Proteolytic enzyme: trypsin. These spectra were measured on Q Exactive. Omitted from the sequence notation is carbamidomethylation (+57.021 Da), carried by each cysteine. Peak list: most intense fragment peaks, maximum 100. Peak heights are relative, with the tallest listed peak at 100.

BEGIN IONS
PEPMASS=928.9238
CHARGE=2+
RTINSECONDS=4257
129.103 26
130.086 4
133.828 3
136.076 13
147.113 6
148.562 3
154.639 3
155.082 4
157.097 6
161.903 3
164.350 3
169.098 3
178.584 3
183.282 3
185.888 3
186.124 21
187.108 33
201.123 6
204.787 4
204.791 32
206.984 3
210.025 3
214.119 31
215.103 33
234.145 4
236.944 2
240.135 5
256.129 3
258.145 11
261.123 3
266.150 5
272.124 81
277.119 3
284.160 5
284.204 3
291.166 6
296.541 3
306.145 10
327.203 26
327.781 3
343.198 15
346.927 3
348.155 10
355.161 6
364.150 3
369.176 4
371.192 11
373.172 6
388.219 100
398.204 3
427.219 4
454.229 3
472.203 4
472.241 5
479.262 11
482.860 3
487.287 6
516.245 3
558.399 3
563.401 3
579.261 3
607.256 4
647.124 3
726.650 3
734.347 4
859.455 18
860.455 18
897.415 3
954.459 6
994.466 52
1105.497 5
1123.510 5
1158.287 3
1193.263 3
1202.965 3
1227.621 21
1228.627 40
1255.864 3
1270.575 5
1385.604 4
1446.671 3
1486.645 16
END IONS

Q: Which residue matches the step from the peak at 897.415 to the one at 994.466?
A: Gap of 97.051 observed, consistent with residue mass 97.053 for proline (P).

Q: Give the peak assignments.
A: 147.11 = y1 +K, 234.15 = y2 +S, 291.17 = y3 +G, 388.22 = y4 +P, 487.29 = y5 +V, 897.42 = y8 +YSC, 994.47 = y9 +P, 1270.58 = y11 +FE, 1385.60 = y12 +D, 1486.65 = y13 +T, 215.10 = b2 +DV, 272.12 = b3 +G, 371.19 = b4 +V, 472.24 = b5 +T, 129.10 = y1-H2O, 130.09 = y1-NH3, 454.23 = b5-H2O, 187.11 = a2, 343.20 = a4, 155.08 = int(PG), 157.10 = int(VG), 201.12 = int(VT), 240.14 = int(GVT-H2O), 258.15 = int(GVT), 261.12 = int(PY), 277.12 = int(FE), 348.16 = int(PYS), 364.15 = int(TDF), 373.17 = int(GVTD), 607.26 = int(PYSCV), 136.08 = imm(Y)

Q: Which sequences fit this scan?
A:
#1 DVGVTDFEPYSCVPGSK (high, 99%)

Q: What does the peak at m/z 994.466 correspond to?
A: m/z 994.466 is identified as y9, representing the last 9 residues (PYSCVPGSK), charge 1+.